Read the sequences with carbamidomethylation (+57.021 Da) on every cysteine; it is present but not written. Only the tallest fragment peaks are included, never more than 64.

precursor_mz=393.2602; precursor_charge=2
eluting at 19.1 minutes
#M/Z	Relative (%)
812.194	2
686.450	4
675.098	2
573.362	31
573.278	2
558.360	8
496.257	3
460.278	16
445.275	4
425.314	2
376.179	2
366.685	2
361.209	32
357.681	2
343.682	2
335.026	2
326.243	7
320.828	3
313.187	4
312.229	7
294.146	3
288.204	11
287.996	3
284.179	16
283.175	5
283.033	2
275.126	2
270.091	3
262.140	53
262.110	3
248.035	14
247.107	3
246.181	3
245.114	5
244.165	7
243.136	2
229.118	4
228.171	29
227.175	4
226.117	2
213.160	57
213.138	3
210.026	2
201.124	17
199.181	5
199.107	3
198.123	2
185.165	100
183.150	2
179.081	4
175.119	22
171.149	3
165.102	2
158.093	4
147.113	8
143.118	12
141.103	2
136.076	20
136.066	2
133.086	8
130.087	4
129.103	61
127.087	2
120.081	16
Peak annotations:
a2: 185.165
b2: 213.160
y2: 262.140
y3: 361.209
y5: 573.362
int. VK: 228.171
y4: 460.278
int. IVV: 312.229
b3: 326.243
y2-NH3: 245.114
int. II-CO: 199.181
int. II: 227.175
y6: 686.450
b4: 425.314
Putative IDs:
1) VIIVVKD, fairly high
Monoisotopic mass: 784.5058 Da; Precursor error: +0.0 ppm; Explained intensity: 53%; Cleavages seen: 5 of 6; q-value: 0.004; Species: Mus musculus; Termini: one end was not made by the enzyme; Residues the ladder does not order: K6-D7

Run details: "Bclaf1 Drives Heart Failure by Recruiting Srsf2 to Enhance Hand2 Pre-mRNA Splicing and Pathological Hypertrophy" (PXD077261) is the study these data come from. The specimen is from Mus musculus. Sample details: extract: gel band, in-gel tryptic digest. Enzymatic digestion was performed using trypsin. Instrument = Q Exactive; fragmentation = HCD.